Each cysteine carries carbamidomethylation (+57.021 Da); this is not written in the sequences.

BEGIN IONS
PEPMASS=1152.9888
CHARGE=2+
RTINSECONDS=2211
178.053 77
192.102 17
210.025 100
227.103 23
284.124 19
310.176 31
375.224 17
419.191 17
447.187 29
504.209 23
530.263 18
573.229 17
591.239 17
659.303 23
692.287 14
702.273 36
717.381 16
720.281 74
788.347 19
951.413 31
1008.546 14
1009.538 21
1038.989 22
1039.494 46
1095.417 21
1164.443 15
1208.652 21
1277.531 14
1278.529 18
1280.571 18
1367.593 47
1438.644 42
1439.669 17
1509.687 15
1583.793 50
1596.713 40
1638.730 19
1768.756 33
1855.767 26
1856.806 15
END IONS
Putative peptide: YTGGASGDSAASESLYEEGYKY
Estimated confidence: very high
Lower-ranked matches: none
Molecular formula: C100H141N23O40; Theoretical neutral mass: 2303.9706 Da; Mass error: -3.3 ppm; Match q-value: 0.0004; Observed mass: 2303.963 Da; Order taken from the database: Y1-A5, G7-D8, E13-L15, G19-Y20, K21-Y22
Explained peaks: y2 = 310.176; y4 = 530.263; y5 = 659.303; y6 = 788.347; y7 = 951.413; y10 = 1280.571; y11 = 1367.593; y12 = 1438.644; y13 = 1509.687; y14 = 1596.713; y16 = 1768.756; y17 = 1855.767

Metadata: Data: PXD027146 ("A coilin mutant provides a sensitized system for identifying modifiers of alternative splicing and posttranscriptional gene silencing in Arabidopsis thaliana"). Taxon: Arabidopsis thaliana. Experimental condition: strain: Col-0; material: seedlings; time: 2 weeks old. Proteolysis was carried out with trypsin. Fragmentation was carried out by HCD, with Q Exactive as the instrument.